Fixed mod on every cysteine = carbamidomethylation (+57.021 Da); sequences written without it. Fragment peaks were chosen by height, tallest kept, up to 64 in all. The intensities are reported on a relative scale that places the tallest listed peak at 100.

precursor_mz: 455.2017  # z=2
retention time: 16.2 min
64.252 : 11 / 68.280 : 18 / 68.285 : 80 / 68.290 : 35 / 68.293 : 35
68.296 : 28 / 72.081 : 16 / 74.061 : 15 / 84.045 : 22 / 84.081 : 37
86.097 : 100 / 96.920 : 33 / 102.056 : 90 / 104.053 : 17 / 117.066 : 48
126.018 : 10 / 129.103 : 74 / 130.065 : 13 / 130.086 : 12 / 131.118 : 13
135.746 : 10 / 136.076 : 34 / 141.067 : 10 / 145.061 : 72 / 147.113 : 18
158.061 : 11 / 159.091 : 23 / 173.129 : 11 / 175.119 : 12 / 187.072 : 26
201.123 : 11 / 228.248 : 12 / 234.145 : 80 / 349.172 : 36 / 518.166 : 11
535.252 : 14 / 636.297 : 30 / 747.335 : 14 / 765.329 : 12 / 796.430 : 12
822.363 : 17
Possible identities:
#1 SGETWDSK, 0.99
Chemical formula: C38H56N10O16; Share of listed intensity explained: 51%; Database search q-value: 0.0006; Protein's organism: Homo sapiens
Fragment ions: 74.061 -> Imm-T | 84.045 -> Imm-E-H2O | 84.081 -> Imm-K-NH3 | 102.056 -> Imm-E | 117.066 -> a(2) | 129.103 -> y(1)-H2O | 130.086 -> y(1)-NH3 | 145.061 -> b(2) | 147.113 -> y(1) | 159.091 -> Imm-W | 234.145 -> y(2) | 349.172 -> y(3) | 535.252 -> y(4) | 636.297 -> y(5) | 747.335 -> y(6)-H2O | 822.363 -> y(7)

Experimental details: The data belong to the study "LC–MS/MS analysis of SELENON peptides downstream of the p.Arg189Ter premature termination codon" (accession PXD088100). The sample was sourced from Homo sapiens. Sample details: strain: HEK293; material: cultured cells; genotype: expressing wild-type SELENON (FLAG-tagged); treatment: sodium selenite; dose: 1 µM; extract: FLAG immunoprecipitation, gel-separated. Digestion was done with trypsin. MS2 spectra: HCD, acquired on Q Exactive.